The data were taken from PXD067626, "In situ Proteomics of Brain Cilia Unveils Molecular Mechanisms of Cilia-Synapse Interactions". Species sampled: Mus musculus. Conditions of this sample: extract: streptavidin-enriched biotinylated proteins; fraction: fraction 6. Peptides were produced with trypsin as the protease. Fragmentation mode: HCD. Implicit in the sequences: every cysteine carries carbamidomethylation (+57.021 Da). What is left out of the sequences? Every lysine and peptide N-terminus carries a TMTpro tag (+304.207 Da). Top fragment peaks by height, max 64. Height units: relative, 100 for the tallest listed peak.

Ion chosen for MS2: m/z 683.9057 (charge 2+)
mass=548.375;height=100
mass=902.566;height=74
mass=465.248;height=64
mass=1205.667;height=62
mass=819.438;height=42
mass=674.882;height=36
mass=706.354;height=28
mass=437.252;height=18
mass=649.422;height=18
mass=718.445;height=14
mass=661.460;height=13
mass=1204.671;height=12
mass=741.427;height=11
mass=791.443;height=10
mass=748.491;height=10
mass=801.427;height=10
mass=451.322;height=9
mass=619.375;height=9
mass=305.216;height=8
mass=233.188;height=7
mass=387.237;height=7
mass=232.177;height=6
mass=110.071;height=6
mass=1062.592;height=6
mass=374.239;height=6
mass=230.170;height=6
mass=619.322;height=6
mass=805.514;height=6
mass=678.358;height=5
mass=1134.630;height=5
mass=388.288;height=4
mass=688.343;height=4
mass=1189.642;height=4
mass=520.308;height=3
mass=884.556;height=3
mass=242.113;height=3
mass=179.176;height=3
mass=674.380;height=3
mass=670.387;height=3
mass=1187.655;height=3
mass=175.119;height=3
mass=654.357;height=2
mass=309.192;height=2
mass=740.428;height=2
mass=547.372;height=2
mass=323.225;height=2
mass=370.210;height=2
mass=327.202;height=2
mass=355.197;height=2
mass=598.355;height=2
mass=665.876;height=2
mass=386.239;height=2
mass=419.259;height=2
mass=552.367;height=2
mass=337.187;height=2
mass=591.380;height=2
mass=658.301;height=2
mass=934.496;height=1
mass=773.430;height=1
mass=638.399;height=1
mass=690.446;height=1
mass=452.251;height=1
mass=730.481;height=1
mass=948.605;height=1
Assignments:
internal-PGS: 242.113
intact tag: 305.216
internal-PGSL: 355.197
a1: 437.252
y1: 451.322
internal-PGSLP: 452.251
b1: 465.248
y2: 548.375
b3: 619.322
y3: 661.460
a4: 678.358
b4-18: 688.343
b4: 706.354
y4-18: 730.481
y4: 748.491
a5: 791.443
b5-18: 801.427
y5: 805.514
b5: 819.438
y6-18: 884.556
y6: 902.566
Call: CPGSLPK
ID confidence: firm, 99%
Calculated mass: 1365.7936 Da; Matched intensity: 60%; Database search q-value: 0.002; From protein: Homogentisate 1,2-dioxygenase (Hgd, O09173); Position in protein: 21-27; Species: Mus musculus